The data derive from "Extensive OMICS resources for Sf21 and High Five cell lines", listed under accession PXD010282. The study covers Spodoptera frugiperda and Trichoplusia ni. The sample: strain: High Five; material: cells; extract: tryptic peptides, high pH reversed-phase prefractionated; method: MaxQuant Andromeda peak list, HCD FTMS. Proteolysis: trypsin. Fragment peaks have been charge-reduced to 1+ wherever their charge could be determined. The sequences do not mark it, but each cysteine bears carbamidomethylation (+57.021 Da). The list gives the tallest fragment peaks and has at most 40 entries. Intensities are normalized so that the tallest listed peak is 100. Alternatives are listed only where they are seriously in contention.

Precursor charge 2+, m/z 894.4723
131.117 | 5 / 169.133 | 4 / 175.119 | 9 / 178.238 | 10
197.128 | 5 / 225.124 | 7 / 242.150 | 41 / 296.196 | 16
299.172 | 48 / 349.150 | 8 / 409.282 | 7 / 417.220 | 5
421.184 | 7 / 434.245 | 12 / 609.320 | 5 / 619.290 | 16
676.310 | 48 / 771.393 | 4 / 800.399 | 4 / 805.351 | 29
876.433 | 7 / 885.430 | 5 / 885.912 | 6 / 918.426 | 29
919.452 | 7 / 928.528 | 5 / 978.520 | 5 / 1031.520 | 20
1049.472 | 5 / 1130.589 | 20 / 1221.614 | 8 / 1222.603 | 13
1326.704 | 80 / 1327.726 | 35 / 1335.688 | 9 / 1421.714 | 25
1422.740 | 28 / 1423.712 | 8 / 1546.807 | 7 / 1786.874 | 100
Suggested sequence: IQGYPVVIIEGPTGCGK [0.99]
Precursor error: +0.7 ppm | Share of listed intensity explained: 55% | Cleavages seen: 10 of 16 | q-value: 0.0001 | Organism: Trichoplusia ni | Measured neutral mass: 1786.930 Da | Order not shown by the fragments: I1-Q2, P5-V6, P12-T13, G14-K17
Matched peaks:
131.117 | 5 = n/a / 169.133 | 4 = internal PV-CO / 175.119 | 9 = n/a / 178.238 | 10 = n/a
197.128 | 5 = internal PV / 225.124 | 7 = b2-NH3 / 242.150 | 41 = b2 / 296.196 | 16 = internal PVV
299.172 | 48 = b3 / 349.150 | 8 = internal QGY / 409.282 | 7 = internal PVVI / 417.220 | 5 = n/a
421.184 | 7 = y4 / 434.245 | 12 = n/a / 609.320 | 5 = n/a / 619.290 | 16 = y6
676.310 | 48 = y7 / 771.393 | 4 = n/a / 800.399 | 4 = n/a / 805.351 | 29 = y8
876.433 | 7 = n/a / 885.430 | 5 = n/a / 885.912 | 6 = n/a / 918.426 | 29 = y9
919.452 | 7 = n/a / 928.528 | 5 = n/a / 978.520 | 5 = n/a / 1031.520 | 20 = y10
1049.472 | 5 = n/a / 1130.589 | 20 = y11 / 1221.614 | 8 = n/a / 1222.603 | 13 = n/a
1326.704 | 80 = y13 / 1327.726 | 35 = n/a / 1335.688 | 9 = n/a / 1421.714 | 25 = n/a
1422.740 | 28 = n/a / 1423.712 | 8 = n/a / 1546.807 | 7 = y15 / 1786.874 | 100 = n/a